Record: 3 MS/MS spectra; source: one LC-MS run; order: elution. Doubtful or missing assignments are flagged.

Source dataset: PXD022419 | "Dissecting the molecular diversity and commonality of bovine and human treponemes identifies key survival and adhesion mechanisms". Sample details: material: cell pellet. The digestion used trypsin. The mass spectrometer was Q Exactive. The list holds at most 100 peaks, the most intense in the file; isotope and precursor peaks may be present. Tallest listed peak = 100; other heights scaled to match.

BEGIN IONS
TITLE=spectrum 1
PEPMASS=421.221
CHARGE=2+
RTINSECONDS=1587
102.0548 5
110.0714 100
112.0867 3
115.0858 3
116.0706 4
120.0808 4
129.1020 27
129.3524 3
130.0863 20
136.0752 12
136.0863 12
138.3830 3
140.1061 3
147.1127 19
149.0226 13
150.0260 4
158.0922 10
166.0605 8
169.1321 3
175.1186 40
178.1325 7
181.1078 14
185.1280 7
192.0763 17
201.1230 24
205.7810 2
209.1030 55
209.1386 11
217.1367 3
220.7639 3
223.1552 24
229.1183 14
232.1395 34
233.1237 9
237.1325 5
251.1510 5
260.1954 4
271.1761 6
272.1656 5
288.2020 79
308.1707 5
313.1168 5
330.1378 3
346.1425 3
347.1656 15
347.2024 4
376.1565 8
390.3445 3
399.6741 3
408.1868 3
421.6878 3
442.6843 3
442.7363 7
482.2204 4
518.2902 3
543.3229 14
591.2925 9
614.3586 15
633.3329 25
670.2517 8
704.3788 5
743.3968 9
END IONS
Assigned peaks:
175.12	y1 +R
288.20	y2 +I
633.33	y5 +VMD
209.10	b2 +AH
308.17	b3 +V
158.09	y1-NH3
271.18	y2-NH3
181.11	a2
201.12	internal DI-CO
209.14	internal HV-CO
229.12	internal DI
237.13	internal HV
346.14	internal VMD
110.07	imm H
112.09	imm R-NH3
Candidate: AHVMDIR
Match confidence: weak, 45%

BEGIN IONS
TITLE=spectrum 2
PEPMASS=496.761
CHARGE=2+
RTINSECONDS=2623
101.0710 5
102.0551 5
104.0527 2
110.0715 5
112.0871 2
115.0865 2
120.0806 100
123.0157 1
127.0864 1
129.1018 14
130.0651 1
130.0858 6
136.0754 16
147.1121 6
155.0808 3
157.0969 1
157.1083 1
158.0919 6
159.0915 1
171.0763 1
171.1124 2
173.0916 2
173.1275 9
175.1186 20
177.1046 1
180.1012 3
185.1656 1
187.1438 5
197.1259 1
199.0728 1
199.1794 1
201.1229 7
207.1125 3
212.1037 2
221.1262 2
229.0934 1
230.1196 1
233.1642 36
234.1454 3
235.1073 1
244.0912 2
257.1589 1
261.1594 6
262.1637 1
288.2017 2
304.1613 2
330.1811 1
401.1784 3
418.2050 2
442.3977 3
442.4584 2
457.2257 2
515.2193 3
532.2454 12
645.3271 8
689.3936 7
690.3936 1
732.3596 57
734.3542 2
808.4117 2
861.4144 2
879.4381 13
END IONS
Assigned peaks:
175.12	y1 +R
304.16	y2 +E
418.21	y3 +N
532.25	y4 +N
645.33	y5 +L
732.36	y6 +S
879.44	y7 +F
261.16	b2 +LF
157.11	y1-H2O
158.09	y1-NH3
401.18	y3-NH3
515.22	y4-NH3
861.41	y7-H2O
330.18	b3-H2O
233.16	a2
173.13	internal SL-CO
201.12	internal SL
207.11	internal FS-CO
229.09	internal NN
235.11	internal FS
244.09	internal NE
102.06	imm E
112.09	imm R-NH3
120.08	imm F
262.16	b2 13C
Candidate: LFSLNNER
Match confidence: very strong, 99%
Mods: none; Formula: C43H69N13O14; Bond coverage: 7 of 7; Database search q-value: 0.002

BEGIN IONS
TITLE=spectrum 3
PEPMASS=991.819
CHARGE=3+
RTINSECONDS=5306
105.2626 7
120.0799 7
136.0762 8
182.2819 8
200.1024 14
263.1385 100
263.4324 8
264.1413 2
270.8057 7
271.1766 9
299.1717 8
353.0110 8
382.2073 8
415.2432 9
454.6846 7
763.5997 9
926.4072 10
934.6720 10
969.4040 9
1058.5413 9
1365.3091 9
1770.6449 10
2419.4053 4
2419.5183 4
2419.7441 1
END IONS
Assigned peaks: no assignments
Candidate: not identified